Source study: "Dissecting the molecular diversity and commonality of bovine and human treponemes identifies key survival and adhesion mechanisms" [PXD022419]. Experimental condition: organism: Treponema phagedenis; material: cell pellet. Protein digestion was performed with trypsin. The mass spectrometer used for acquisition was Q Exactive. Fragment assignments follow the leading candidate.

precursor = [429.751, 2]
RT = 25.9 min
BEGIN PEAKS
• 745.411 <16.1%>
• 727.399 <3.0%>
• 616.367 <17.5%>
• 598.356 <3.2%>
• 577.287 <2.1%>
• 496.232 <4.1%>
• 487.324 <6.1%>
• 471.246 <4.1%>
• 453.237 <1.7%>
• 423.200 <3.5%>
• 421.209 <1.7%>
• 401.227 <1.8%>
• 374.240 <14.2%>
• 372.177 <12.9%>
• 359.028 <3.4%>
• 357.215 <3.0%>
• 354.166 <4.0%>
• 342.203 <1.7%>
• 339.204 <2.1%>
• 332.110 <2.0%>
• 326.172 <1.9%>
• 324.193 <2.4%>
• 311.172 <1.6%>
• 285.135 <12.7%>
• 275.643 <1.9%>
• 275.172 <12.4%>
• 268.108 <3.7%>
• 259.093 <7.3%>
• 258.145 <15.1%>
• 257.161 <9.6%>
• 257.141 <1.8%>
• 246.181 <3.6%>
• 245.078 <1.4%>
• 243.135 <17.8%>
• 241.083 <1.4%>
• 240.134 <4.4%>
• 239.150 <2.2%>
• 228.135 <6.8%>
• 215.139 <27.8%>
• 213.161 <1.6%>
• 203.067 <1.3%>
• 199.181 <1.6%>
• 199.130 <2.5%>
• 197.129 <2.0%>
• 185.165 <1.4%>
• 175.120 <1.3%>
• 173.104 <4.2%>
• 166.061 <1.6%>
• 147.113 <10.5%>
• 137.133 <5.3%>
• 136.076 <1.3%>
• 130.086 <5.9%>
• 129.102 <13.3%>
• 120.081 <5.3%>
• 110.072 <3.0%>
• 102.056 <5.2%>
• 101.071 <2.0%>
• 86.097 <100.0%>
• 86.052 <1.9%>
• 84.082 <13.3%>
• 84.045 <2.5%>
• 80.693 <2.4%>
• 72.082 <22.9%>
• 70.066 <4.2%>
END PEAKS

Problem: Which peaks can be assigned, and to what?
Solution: y1 +K (147.113), y2 +Q (275.172), y3 +V (374.240), y4 +I (487.324), y5 +E (616.367), y6 +E (745.411), b2 +IE (243.135), b3 +E (372.177), y1-H2O (129.102), y1-NH3 (130.086), y2-H2O (257.161), y2-NH3 (258.145), y3-NH3 (357.215), y5-H2O (598.356), y6-H2O (727.399), b3-H2O (354.166), a2 (215.139), internal IV-CO (185.165), internal IV (213.161), internal VQ (228.135), internal EE-H2O (241.083), internal EE (259.093), internal EIV-H2O (324.193), internal EIV (342.203), internal EEIV (471.246), immonium V (72.082), immonium E-H2O (84.045), immonium K-NH3 (84.082), immonium L/I (86.097), immonium Q (101.071), immonium E (102.056)

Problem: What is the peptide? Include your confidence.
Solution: IEEIVQK (firm, 99%)

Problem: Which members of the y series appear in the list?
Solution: y1, y2, y3, y4, y5 and y6.